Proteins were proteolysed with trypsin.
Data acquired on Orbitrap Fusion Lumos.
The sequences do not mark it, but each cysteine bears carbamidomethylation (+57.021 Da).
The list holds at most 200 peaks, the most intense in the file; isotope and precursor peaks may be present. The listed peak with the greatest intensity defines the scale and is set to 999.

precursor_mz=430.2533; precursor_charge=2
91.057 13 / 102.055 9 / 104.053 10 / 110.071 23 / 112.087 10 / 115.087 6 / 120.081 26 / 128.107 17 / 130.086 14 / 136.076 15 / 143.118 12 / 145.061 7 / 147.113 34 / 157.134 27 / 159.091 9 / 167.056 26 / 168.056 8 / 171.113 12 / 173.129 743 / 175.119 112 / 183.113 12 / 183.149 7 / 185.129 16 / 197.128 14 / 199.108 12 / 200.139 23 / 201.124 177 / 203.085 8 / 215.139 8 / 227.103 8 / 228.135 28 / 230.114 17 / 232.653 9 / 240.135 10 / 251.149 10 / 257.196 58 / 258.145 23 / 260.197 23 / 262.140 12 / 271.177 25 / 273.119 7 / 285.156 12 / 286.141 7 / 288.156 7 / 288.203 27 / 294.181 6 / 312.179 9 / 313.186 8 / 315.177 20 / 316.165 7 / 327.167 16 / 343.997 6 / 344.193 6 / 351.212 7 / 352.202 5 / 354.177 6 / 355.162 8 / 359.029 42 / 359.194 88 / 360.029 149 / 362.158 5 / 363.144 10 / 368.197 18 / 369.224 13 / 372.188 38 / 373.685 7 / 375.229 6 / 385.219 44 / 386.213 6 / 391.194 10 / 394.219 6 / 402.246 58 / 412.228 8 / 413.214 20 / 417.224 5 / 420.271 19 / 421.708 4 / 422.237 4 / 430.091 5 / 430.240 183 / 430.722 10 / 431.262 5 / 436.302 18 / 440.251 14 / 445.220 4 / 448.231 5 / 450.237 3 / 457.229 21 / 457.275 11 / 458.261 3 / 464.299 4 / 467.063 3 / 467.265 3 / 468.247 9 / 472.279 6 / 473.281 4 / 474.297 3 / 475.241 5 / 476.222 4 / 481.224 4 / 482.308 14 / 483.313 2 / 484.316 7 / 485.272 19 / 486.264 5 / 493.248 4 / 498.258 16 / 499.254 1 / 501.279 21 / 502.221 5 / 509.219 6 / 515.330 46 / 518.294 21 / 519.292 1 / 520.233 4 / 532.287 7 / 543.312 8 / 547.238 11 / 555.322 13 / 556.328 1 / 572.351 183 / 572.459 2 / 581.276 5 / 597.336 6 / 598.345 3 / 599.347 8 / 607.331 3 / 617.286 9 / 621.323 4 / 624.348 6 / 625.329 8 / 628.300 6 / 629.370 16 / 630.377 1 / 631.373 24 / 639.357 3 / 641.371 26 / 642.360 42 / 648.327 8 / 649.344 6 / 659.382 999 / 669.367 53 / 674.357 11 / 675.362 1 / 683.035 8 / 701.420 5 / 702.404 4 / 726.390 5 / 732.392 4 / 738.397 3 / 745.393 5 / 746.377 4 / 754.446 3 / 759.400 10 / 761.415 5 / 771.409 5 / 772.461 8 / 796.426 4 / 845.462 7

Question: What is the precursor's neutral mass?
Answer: Multiplying (m/z − 1.00728) by 2 gives a neutral mass of 858.492 Da.

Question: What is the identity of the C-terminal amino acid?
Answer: It is arginine (R).

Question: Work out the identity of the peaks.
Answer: immonium R-17 at 112.09, GL-28 internal at 143.12, SG internal at 145.06, GL internal at 171.11, a2 at 173.13, y1 at 175.12, b2-18 at 183.11, LN-28 internal at 200.14, b2 at 201.12, LN internal at 228.14, LSG-18 internal at 240.14, LSG internal at 258.15, y2-17 at 271.18, GLN internal at 285.16, b3 at 288.16, y2 at 288.20, b4-18 at 327.17, SGLN internal at 372.19, y3-17 at 385.22, y3 at 402.25, b5-18 at 440.25, b5 at 458.26, y4 at 515.33, y5-17 at 555.32, y5-17 isotope at 556.33, y5 at 572.35, y6-18 at 641.37, y6-17 at 642.36, y6 at 659.38, y7 at 772.46

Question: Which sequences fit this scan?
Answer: SLSGLNLR (prob. 0.99)
Probable co-eluting peptide: LAMAIPDK, charge 2, m/z 429.74; its peaks: y1 at 147.11, b2 at 185.13, y2 at 262.14, y3 at 359.19, y4 at 472.28, y5 at 543.31, y6 at 674.36, y7 at 745.39